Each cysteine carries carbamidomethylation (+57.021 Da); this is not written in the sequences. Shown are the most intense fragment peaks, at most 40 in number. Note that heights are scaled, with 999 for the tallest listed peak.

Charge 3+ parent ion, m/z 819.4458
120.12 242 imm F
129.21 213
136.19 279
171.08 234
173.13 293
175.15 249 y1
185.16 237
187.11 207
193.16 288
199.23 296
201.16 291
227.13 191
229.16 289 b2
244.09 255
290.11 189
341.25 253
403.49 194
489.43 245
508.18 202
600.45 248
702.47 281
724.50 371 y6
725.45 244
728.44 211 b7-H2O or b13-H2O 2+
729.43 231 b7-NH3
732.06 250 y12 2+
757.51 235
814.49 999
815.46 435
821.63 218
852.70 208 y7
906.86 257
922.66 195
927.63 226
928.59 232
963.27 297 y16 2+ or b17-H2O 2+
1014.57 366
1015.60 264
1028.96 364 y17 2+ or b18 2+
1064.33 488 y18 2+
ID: NNTAMLTTFHEVNMKPIILLR, probability 90%
Mods: none
Error: +3.1 ppm
Bonds covered: 6 of 20
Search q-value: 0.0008
Protein: Dihydrolipoyllysine-residue succinyltransferase component of 2-oxoglutarate dehydrogenase complex (sucB, P57389)
Observed mass: 2455.316 Da
Order not shown by the fragments: A4-F9, H10-M14, P16-L20

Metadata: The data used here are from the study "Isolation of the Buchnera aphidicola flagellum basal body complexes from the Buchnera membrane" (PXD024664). The material is from Buchnera aphidicola str. APS (Acyrthosiphon pisum). Protease used: trypsin. Instrument of acquisition: Orbitrap Fusion. The fragment scans are low resolution (about ±0.5 m/z).